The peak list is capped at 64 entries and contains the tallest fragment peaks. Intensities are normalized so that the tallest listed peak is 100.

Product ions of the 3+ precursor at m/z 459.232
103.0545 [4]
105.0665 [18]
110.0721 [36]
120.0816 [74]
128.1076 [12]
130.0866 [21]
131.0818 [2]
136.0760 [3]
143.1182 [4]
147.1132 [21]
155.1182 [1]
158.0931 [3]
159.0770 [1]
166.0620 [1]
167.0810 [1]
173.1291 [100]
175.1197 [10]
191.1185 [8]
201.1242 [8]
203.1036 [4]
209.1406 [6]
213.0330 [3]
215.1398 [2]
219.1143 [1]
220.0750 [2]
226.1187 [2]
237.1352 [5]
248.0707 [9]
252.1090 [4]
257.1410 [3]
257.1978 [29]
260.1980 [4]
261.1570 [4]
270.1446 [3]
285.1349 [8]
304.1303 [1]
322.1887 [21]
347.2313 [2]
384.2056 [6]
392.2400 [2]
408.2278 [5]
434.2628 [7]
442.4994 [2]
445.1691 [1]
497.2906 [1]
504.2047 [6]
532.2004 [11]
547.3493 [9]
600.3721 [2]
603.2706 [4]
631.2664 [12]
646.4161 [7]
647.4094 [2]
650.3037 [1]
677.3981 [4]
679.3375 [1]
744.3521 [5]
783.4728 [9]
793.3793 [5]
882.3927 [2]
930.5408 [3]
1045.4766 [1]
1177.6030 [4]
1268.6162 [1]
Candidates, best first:
1) FALGGHNIEDFR: high
Modified residues: none | Chemical formula: C62H90N18O18 | Monoisotopic mass: 1374.6680 Da | Backbone bonds with an ion: 5 of 11 | Neutral mass: 1374.674 Da
Assigned peaks:
120.0816 immonium F
110.0721 immonium H
322.1887 y2
175.1197 y1
191.1185 a2
793.3793 y6
252.1090 internal GGH
158.0931 y1-NH3
219.1143 b2
679.3375 y5
Further peaks fit a co-eluting peptide: SISC(cam)FHVISSLK/3 at m/z 459.91, with y1 147.1132, b2 201.1242, y2 260.1980, y3 347.2313, y4 434.2628, y5 547.3493, y6 646.4161, y7 783.4728, y8 930.5408, y10 1177.6030

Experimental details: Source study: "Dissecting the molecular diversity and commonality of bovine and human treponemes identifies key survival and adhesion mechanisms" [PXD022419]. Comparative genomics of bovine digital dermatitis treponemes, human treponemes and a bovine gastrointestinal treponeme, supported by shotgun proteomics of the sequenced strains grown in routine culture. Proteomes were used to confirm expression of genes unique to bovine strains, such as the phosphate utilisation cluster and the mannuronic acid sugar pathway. Sample details: organism: Treponema sp. T19; material: cell pellet. The peptides result from digestion with trypsin. The spectra were recorded on Q Exactive.